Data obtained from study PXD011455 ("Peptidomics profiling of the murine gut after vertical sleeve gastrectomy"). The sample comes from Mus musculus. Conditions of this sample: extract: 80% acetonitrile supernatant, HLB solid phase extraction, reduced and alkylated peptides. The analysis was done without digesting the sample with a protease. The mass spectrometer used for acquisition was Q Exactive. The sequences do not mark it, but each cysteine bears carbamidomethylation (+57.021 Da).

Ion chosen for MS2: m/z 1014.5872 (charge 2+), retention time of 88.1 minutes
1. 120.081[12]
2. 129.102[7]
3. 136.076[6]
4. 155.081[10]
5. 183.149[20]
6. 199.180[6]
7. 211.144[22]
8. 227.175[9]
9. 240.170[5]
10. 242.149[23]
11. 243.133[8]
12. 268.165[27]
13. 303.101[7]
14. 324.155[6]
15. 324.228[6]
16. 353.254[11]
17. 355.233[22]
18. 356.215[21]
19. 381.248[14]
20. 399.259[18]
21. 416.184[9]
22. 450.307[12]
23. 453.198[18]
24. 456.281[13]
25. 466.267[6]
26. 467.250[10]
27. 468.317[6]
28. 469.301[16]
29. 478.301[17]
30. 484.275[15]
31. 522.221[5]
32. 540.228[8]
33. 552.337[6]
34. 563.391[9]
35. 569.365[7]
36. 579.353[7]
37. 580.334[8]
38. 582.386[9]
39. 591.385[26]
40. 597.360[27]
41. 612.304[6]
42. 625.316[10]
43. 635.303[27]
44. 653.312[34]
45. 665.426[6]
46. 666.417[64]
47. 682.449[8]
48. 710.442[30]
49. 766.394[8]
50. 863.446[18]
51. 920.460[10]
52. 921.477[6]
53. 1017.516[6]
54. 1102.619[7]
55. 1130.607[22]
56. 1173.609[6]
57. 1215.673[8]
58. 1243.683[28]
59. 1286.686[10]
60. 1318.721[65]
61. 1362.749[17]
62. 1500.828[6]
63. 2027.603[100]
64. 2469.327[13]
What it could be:
1) LQLLELPPEESLPLGPLLG (confidence 99%)
Formula: C95H158N20O28; Precursor error: +2.2 ppm; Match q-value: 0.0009; Observed mass: 2027.160 Da; Residues the ladder does not order: L1-Q2, P7-L12, P16-G19
Marked peaks:
y4 399.259
y5 456.281
y6 569.365
y7 666.417
y13 1318.721
b2 242.149
b3 355.233
b4 468.317
b5 597.360
b6 710.442
b12 1362.749
y4-H2O 381.248
b4-H2O 450.307
b5-H2O 579.353
b5-NH3 580.334
a6 682.449
internal PLG 268.165
internal PPE 324.155
internal LPL 324.228
internal LLE 356.215
internal PPEE 453.198
internal LLEL 469.301
internal PLGPL 478.301
internal QLLE 484.275
internal PPEES 540.228
internal PLGPLL 591.385
internal PPEESL 653.312